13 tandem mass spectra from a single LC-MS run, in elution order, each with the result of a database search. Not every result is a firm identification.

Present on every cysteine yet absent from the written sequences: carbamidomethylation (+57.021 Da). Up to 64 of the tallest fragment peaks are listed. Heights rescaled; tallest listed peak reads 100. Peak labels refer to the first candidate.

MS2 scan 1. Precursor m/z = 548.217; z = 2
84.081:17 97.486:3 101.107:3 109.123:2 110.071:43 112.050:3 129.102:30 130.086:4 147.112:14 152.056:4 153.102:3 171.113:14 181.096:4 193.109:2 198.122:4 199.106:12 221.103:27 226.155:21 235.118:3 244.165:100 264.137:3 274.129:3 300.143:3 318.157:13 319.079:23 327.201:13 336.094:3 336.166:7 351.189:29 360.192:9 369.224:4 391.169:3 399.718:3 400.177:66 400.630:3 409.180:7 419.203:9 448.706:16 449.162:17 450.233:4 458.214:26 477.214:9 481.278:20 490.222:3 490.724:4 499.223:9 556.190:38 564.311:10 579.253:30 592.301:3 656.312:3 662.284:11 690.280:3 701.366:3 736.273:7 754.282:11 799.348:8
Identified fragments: 244.165 -> y2 | 400.177 -> y7-H3PO4++ | 110.071 -> H immonium | 129.102 -> y1-H2O | 579.253 -> y5 | 319.079 -> HT(+79.97) internal | 226.155 -> y2-H2O | 481.278 -> y5-H3PO4 | 449.162 -> y7++ | 84.081 -> K-NH3 immonium | 448.706 -> y8-H3PO4++ | 147.112 -> y1 | 171.113 -> a2 | 318.157 -> b3-H2O | 327.201 -> y3-H3PO4 | 199.106 -> b2 | 662.284 -> y6-H3PO4 | 754.282 -> b7-H3PO4 | 419.203 -> b4-H3PO4 | 499.223 -> prec-H3PO4++ | 799.348 -> y7-H3PO4 | 336.166 -> b3 | 181.096 -> b2-H2O | 130.086 -> y1-NH3 | 235.118 -> PH internal | 101.107 -> K immonium | 336.094 -> T(+79.97)PG internal
Proposed peptides:
  TPHT(+79.97)PGT(+79.97)PK 0.99
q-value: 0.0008

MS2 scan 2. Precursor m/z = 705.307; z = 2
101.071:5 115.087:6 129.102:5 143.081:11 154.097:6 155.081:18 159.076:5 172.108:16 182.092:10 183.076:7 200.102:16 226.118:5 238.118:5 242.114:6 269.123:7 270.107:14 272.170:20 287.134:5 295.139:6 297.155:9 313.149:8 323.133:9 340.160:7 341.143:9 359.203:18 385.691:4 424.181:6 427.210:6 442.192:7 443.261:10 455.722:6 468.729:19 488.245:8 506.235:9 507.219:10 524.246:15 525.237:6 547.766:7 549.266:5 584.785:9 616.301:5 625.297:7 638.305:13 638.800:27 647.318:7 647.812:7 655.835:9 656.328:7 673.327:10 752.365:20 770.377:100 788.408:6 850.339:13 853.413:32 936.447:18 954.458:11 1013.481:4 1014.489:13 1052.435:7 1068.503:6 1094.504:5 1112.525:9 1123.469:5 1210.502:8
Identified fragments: 770.377 -> y7 | 853.413 -> y8-H3PO4 | 272.170 -> y2 | 752.365 -> y7-H2O | 155.081 -> PG internal | 359.203 -> y3 | 200.102 -> b2 | 172.108 -> a2 | 270.107 -> b3-NH3 | 954.458 -> y9-H3PO4 | 182.092 -> b2-H2O | 673.327 -> y6 | 341.143 -> b4-NH3 | 1112.525 -> y11-H3PO4 | 1210.502 -> y11 | 488.245 -> y4 | 340.160 -> b4-H2O | 1052.435 -> y9 | 183.076 -> b2-NH3 | 269.123 -> b3-H2O | 442.192 -> b5-NH3 | 427.210 -> y8-H3PO4++ | 616.301 -> y5 | 1123.469 -> y10 | 287.134 -> b3 | 159.076 -> AS internal | 101.071 -> a1 | 385.691 -> y7++
Proposed peptides:
  QASATT(+79.97)PGQESPR 0.99
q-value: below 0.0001

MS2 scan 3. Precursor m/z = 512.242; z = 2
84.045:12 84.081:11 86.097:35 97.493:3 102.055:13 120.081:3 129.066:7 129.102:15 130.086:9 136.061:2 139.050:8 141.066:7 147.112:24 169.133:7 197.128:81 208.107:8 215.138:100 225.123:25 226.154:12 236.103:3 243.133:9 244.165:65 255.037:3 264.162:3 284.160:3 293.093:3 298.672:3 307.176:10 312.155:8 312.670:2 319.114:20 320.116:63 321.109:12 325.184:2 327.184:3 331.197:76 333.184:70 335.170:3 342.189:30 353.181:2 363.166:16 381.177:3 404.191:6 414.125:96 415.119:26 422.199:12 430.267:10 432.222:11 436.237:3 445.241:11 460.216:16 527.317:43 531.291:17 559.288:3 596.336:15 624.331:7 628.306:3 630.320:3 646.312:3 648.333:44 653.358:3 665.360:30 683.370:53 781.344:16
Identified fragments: 215.138 -> a2 | 197.128 -> PV internal | 331.197 -> y3 | 244.165 -> y2 | 683.370 -> y7-H3PO4 | 527.317 -> y5 | 86.097 -> L/I immonium | 342.189 -> y7-H3PO4++ | 225.123 -> b2-H2O | 147.112 -> y1 | 781.344 -> y7 | 129.102 -> y1-H2O | 596.336 -> y6-H3PO4 | 102.055 -> a1 | 226.154 -> y2-H2O | 84.045 -> E-H2O immonium | 84.081 -> K-NH3 immonium | 430.267 -> y4 | 130.086 -> y1-NH3 | 243.133 -> b2 | 312.155 -> b3-H2O | 169.133 -> PV-CO internal | 298.672 -> y6-H3PO4++ | 284.160 -> PVS internal | 264.162 -> y5++ | 255.037 -> SS(+79.97) internal
Proposed peptides:
  ELSS(+79.97)PVSPK 0.98

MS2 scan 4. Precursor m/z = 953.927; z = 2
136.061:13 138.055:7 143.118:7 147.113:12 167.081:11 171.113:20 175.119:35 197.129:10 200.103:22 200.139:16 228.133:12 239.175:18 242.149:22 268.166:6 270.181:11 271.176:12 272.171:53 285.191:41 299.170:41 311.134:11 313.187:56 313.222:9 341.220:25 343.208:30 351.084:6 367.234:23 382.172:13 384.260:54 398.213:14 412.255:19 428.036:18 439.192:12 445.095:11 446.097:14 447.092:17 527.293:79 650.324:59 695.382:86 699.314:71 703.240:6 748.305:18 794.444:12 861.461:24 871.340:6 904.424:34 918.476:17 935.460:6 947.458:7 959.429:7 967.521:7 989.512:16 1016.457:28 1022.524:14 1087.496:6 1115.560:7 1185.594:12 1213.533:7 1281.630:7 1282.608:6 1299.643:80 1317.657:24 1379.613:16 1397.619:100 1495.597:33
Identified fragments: 1397.619 -> y15-H3PO4 | 695.382 -> y7 | 527.293 -> y5 | 699.314 -> y15-H3PO4++ | 313.187 -> AAGL internal | 384.260 -> a5 | 299.170 -> b4 | 175.119 -> y1 | 1495.597 -> y15 | 343.208 -> y3 | 1016.457 -> y10 | 861.461 -> y9-H3PO4 | 200.103 -> AAG internal | 242.149 -> b3 | 171.113 -> b2 | 412.255 -> b5 | 748.305 -> y15++ | 918.476 -> y10-H3PO4 | 989.512 -> y11-H3PO4 | 271.176 -> a4 | 959.429 -> y9 | 1213.533 -> y13-H3PO4 | 143.118 -> a2 | 268.166 -> GLP internal | 1087.496 -> y11
Proposed peptides:
  VAAGLPSGS(+79.97)AGPS(+79.97)PAPSPAR 0.75
  VAAGLPS(+79.97)GSAGPS(+79.97)PAPSPAR 0.20
Localization is not certain.

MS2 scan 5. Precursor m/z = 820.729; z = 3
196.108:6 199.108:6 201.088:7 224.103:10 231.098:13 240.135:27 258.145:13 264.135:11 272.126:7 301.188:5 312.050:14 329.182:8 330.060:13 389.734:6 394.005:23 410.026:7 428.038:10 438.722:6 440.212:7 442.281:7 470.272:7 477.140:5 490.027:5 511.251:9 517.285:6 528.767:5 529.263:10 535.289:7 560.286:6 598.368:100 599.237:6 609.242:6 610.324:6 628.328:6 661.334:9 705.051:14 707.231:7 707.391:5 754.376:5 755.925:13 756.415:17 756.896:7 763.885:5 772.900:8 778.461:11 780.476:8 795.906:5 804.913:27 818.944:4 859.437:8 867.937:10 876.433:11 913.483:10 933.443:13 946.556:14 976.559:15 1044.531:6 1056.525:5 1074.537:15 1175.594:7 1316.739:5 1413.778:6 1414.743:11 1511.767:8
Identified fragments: 598.368 -> y5 | 804.913 -> y15++ | 240.135 -> b3-H2O | 1074.537 -> y9 | 976.559 -> y9-H3PO4 | 258.145 -> b3 | 755.925 -> y15-H3PO4++ | 778.461 -> y7-H3PO4 | 876.433 -> y7 | 529.263 -> b6 | 867.937 -> y17-H3PO4++ | 511.251 -> b6-H2O | 329.182 -> b4 | 1511.767 -> y14 | 201.088 -> AE internal | 535.289 -> PPPAAT internal | 272.126 -> AEA internal | 1175.594 -> y10 | 440.212 -> b5-H2O | 628.328 -> b7 | 199.108 -> TP internal | 438.722 -> y7++ | 610.324 -> b7-H2O | 1413.778 -> y14-H3PO4 | 389.734 -> y7-H3PO4++ | 528.767 -> y9-H2O++ | 795.906 -> y15-H2O++ | 754.376 -> b9-H3PO4 | 1056.525 -> y9-H2O | 301.188 -> a4 | 1316.739 -> y13-H3PO4 | 707.391 -> y14-H3PO4++
Proposed peptides:
  GSLAEAVGS(+79.97)PPPAATPTPT(+79.97)PPTRK 0.90
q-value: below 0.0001

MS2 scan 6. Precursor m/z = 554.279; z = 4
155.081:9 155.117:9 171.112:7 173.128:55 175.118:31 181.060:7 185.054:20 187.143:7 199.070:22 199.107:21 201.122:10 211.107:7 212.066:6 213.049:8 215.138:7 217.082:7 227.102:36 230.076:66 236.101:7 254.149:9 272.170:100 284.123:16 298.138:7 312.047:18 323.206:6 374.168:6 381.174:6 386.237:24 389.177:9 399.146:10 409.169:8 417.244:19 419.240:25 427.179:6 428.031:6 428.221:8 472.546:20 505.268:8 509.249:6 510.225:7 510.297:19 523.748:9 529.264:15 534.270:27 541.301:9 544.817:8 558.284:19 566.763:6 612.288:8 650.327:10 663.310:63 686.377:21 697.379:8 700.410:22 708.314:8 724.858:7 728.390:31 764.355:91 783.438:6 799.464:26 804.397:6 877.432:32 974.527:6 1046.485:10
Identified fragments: 272.170 -> y2 | 175.118 -> y1 | 799.464 -> b8 | 472.546 -> y13+++ | 284.123 -> PGE internal | 399.146 -> PGED internal | 254.149 -> GVP internal | 541.301 -> y5-H3PO4 | 708.314 -> y13++ | 428.221 -> y4-H3PO4 | 509.249 -> y9++ | 566.763 -> y10++
Proposed peptides:
  LKKGESGVPGEDAGLHLSS(+79.97)PR 0.75
  LKKGESGVPGEDAGLHLS(+79.97)SPR 0.15
Localization is not certain.

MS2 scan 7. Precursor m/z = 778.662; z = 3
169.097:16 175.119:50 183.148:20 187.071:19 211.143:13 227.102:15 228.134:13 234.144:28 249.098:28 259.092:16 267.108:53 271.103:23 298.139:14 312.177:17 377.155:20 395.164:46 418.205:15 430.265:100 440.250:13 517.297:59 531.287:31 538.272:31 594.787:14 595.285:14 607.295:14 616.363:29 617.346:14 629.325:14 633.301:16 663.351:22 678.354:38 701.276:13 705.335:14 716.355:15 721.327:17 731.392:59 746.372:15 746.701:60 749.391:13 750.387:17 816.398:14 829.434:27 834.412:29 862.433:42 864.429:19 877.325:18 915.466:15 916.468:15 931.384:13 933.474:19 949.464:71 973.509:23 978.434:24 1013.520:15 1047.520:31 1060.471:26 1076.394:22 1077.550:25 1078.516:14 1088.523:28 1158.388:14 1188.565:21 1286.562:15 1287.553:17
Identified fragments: 430.265 -> y4 | 949.464 -> y9 | 517.297 -> y5 | 731.392 -> y7 | 862.433 -> y8 | 616.363 -> y6 | 234.144 -> y2 | 271.103 -> b3-H3PO4 | 1158.388 -> b10 | 701.276 -> b7-H3PO4
Proposed peptides:
  S(+79.97)NSLDDSTEEVQSMDVSPVSK 0.70
  SNS(+79.97)LDDSTEEVQSMDVSPVSK 0.15
  SNSLDDS(+79.97)TEEVQSMDVSPVSK 0.10
Localization is not certain.

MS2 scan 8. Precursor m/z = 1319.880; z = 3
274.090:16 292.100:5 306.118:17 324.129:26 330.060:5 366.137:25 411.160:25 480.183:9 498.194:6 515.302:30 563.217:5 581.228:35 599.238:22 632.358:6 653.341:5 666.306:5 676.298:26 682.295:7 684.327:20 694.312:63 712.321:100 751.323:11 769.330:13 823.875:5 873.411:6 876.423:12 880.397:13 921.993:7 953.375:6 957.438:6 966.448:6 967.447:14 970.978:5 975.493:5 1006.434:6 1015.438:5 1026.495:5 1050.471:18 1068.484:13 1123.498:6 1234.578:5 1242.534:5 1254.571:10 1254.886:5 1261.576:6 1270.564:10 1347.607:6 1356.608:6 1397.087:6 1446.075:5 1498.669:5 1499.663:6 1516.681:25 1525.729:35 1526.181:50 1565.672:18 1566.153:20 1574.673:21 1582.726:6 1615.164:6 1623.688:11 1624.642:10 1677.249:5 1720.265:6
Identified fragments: 712.321 -> b7 | 694.312 -> b7-H2O | 581.228 -> b6-H2O | 515.302 -> y4 | 324.129 -> b3 | 1516.681 -> b15 | 411.160 -> b4 | 599.238 -> b6 | 1574.673 -> y30-H3PO4++ | 684.327 -> a7 | 1566.153 -> y29-H2O++ | 1050.471 -> b11-H2O | 306.118 -> b3-H2O | 967.447 -> b10 | 880.397 -> b9 | 1068.484 -> b11 | 769.330 -> y6 | 751.323 -> y6-H2O | 1623.688 -> y30++ | 480.183 -> b5-H2O | 682.295 -> y5 | 1499.663 -> b15-H2O isotope | 966.448 -> y18-H3PO4++ | 953.375 -> y8-H2O | 1615.164 -> y30-NH3++ | 498.194 -> b5 | 873.411 -> y8-H3PO4 | 1006.434 -> y18-H2O++ | 1498.669 -> b15-H2O | 1015.438 -> y18++ | 823.875 -> y15-H3PO4++ | 1234.578 -> b13-H2O
Proposed peptides:
  GEHSSTLPASTPSYTSGTS(+79.97)PTSLSSLEEDSDSS(+79.97)PSRR 0.65
  GEHSSTLPASTPSYTS(+79.97)GTSPTSLSSLEEDSDSS(+79.97)PSRR 0.05
  GEHSSTLPAST(+79.97)PSYTSGTSPTSLSSLEEDSDSS(+79.97)PSRR 0.05
  something unlisted 0.25
Localization is not certain.

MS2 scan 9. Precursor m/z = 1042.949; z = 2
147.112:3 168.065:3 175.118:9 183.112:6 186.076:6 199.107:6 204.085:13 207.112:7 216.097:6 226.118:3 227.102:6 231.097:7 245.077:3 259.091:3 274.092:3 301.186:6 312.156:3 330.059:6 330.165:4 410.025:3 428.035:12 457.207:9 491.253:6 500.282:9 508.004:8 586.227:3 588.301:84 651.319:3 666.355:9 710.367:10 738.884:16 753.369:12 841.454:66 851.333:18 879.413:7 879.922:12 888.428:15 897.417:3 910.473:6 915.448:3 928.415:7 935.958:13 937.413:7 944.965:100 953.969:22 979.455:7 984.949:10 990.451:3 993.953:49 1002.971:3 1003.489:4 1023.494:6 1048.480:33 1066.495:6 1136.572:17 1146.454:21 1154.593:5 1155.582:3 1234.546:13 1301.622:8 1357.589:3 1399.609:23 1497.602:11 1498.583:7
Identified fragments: 588.301 -> y5 | 841.454 -> y7 | 993.953 -> prec-H3PO4++ | 1399.609 -> b13-H3PO4 | 1146.454 -> b11-H3PO4 | 851.333 -> b8 | 1136.572 -> y10-H3PO4 | 738.884 -> y13-H3PO4++ | 1234.546 -> y10 | 753.369 -> b8-H3PO4 | 1497.602 -> b13 | 457.207 -> PPFD internal | 979.455 -> b10-H3PO4 | 928.415 -> b17-H3PO4++ | 199.107 -> PE-CO internal | 910.473 -> y8-H3PO4 | 227.102 -> PE internal | 491.253 -> y4 | 990.451 -> y8-H2O
Proposed peptides:
  SGQAS(+79.97)PSRPES(+79.97)PRPPFDL 0.50
  S(+79.97)GQASPSRPES(+79.97)PRPPFDL 0.40
Localization is not certain.

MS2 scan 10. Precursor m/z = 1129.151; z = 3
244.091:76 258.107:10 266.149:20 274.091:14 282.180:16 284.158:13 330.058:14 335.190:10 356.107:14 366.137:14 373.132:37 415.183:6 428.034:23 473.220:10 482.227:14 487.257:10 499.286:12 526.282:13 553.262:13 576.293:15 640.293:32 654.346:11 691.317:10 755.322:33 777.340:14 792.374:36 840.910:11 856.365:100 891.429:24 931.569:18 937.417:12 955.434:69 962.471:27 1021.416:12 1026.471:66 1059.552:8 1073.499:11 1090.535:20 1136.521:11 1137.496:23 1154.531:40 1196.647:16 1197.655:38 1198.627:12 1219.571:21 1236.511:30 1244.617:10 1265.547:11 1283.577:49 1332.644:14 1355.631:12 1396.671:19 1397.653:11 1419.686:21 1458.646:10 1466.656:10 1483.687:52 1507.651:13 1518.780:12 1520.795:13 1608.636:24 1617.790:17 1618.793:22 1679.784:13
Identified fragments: 856.365 -> y8 | 244.091 -> b2 | 955.434 -> y9 | 1026.471 -> y10 | 1483.687 -> y14 | 1283.577 -> y12 | 1154.531 -> y11 | 373.132 -> b3 | 792.374 -> y8-CH4SO | 755.322 -> y7 | 640.293 -> y6 | 962.471 -> y10-CH4SO | 1608.636 -> b14-H3PO4 | 1137.496 -> y11-NH3 | 1219.571 -> y12-CH4SO | 1419.686 -> y14-CH4SO | 1090.535 -> y11-CH4SO | 266.149 -> PVS-H2O internal | 1396.671 -> y13 | 576.293 -> y6-CH4SO | 482.227 -> y4 | 356.107 -> b3-NH3 | 1679.784 -> y16 | 284.158 -> PVS internal | 526.282 -> PVSLE internal | 553.262 -> y5 | 937.417 -> y9-H2O | 1265.547 -> b22++ | 1136.521 -> y11-H2O | 654.346 -> PVSLEQ internal | 335.190 -> y3 | 1466.656 -> y14-NH3 | 258.107 -> QE internal | 691.317 -> y7-CH4SO | 415.183 -> PTTD internal
Proposed peptides:
  DQEPTTDM(+15.99)SKQDS(+79.97)FPVSLEQAVTDSAM(+15.99)TSK 0.35
  DQEPTTDM(+15.99)S(+79.97)KQDSFPVSLEQAVTDSAM(+15.99)TSK 0.30
  DQEPTT(+79.97)DM(+15.99)SKQDSFPVSLEQAVTDSAM(+15.99)TSK 0.20
  DQEPT(+79.97)TDM(+15.99)SKQDSFPVSLEQAVTDSAM(+15.99)TSK 0.15
Localization is not certain.

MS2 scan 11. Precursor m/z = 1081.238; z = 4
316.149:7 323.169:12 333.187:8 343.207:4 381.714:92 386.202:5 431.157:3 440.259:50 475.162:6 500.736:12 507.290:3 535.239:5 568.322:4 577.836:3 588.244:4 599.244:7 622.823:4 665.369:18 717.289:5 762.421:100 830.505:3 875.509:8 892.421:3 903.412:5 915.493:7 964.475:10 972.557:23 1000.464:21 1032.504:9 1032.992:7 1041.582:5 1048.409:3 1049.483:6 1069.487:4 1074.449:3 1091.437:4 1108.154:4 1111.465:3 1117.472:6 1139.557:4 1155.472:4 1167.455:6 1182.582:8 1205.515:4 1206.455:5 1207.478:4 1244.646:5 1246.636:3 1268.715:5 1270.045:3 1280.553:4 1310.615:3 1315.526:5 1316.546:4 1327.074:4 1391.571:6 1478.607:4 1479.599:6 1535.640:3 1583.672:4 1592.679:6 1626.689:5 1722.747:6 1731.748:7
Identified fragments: 762.421 -> y7 | 381.714 -> y7++ | 440.259 -> y4 | 972.557 -> y9 | 665.369 -> y6 | 323.169 -> PPQ internal | 875.509 -> y8 | 333.187 -> y6++ | 1731.748 -> b32-H3PO4++ | 1117.472 -> b30+++ | 1479.599 -> b14-H2O | 1626.689 -> b30-H3PO4++ | 1206.455 -> b11 | 1268.715 -> y13-H3PO4 | 386.202 -> b3 | 1041.582 -> y10-H3PO4 | 343.207 -> y3 | 1478.607 -> b26++ | 1205.515 -> y22-H2O++ | 1327.074 -> b23++ | 568.322 -> y5 | 1139.557 -> y10 | 1583.672 -> b29-NH3++ | 1155.472 -> b20++ | 1091.437 -> b10 | 1535.640 -> b28++ | 577.836 -> y11-H3PO4++
Proposed peptides:
  EKQDTAESSDDFGSQLRHDYVEDSSEGGLS(+79.97)PLPPQPPAR 0.90
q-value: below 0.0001

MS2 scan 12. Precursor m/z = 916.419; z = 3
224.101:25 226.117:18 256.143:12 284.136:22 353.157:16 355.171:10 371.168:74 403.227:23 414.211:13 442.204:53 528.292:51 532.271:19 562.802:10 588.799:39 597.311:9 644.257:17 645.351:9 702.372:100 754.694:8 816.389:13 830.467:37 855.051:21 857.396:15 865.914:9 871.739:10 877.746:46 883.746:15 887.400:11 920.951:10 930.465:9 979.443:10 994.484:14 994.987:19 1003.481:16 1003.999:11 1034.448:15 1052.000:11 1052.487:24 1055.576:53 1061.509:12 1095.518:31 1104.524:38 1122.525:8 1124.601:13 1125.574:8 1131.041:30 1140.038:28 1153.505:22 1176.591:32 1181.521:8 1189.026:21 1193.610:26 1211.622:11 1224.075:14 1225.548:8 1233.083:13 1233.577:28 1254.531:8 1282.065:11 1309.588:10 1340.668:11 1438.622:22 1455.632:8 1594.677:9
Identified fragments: 702.372 -> y6 | 371.168 -> b3 | 442.204 -> b4 | 1055.576 -> y9 | 528.292 -> y9++ | 1104.524 -> y19-H3PO4++ | 830.467 -> y7 | 1233.577 -> y21-H3PO4++ isotope | 1140.038 -> y20-H3PO4++ | 1052.487 -> y17++ | 403.227 -> y3 | 1153.505 -> y19++ | 1438.622 -> b12 | 284.136 -> PW internal | 1189.026 -> y20++ | 855.051 -> y21+++ | 532.271 -> y4 | 226.117 -> PQ internal | 644.257 -> b6 | 353.157 -> b3-H2O | 1003.481 -> y17-H3PO4++ | 883.746 -> prec-H3PO4+++ | 857.396 -> y14++ | 1034.448 -> b9 | 1233.083 -> y21-H3PO4++ | 414.211 -> a4 | 1124.601 -> y10-H3PO4 | 256.143 -> PW-CO internal | 1211.622 -> y11-H3PO4 | 1340.668 -> y12-H3PO4 | 1282.065 -> y21++ | 887.400 -> y22+++ | 1309.588 -> b11 | 562.802 -> y10-H3PO4++ | 355.171 -> PWA internal | 1594.677 -> b14-H3PO4 | 865.914 -> y15-H3PO4++ | 645.351 -> y5 | 1181.521 -> b10
Proposed peptides:
  SPWASDFKDFQESS(+79.97)PQKGLEVER 0.98

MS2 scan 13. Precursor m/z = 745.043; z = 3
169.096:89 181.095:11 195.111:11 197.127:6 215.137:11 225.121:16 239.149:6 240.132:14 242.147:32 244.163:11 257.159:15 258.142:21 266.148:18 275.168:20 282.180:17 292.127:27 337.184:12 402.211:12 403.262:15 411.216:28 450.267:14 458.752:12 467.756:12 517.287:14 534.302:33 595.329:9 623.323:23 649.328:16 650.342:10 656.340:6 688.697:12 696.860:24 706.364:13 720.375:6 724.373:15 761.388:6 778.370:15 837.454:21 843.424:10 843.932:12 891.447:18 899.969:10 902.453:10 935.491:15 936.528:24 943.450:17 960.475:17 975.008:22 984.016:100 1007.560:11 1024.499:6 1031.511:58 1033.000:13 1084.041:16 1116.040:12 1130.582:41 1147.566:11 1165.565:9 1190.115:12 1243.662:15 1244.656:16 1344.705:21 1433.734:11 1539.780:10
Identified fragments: 984.016 -> y18-H3PO4++ | 169.096 -> b2 | 1031.511 -> y9-H3PO4 | 1130.582 -> y10-H3PO4 | 534.302 -> y4 | 623.323 -> PALFGH internal | 258.142 -> y2-NH3 | 1344.705 -> y12-H3PO4 | 275.168 -> y2 | 266.148 -> b3 | 891.447 -> y7 | 960.475 -> y8-H3PO4 | 282.180 -> PAL internal | 1244.656 -> y11-H3PO4 isotope | 649.328 -> y5 | 778.370 -> y6 | 403.262 -> y3 | 935.491 -> y17-H3PO4++ | 1243.662 -> y11-H3PO4 | 257.159 -> y2-H2O | 450.267 -> b5 | 1033.000 -> y18++ | 337.184 -> b4 | 843.932 -> y15-H3PO4++ isotope | 195.111 -> PP internal | 215.137 -> TL internal | 899.969 -> y16-H3PO4++ | 843.424 -> y15-H3PO4++ | 1024.499 -> y18-NH3++ | 197.127 -> TL-H2O internal
Proposed peptides:
  APPALFGHTLVAS(+79.97)LEDMKQK 0.99
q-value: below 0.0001

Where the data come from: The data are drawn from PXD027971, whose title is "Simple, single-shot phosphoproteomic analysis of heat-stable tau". The study covers Macaca mulatta and Rattus norvegicus. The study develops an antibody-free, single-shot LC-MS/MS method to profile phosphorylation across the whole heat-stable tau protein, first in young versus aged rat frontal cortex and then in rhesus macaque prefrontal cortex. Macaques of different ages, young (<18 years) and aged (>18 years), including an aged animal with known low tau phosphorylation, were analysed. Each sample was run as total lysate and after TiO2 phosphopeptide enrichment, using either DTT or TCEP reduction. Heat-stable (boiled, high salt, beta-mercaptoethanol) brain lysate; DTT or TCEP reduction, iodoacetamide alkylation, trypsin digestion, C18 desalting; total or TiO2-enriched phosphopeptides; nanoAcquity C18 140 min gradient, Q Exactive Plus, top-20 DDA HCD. Conditions of this sample: material: dorsolateral prefrontal cortex; time: 25.3 years of age; age group: aged; extract: heat-stable fraction, TiO2 phosphopeptide enrichment. Proteins were subjected to digestion with trypsin.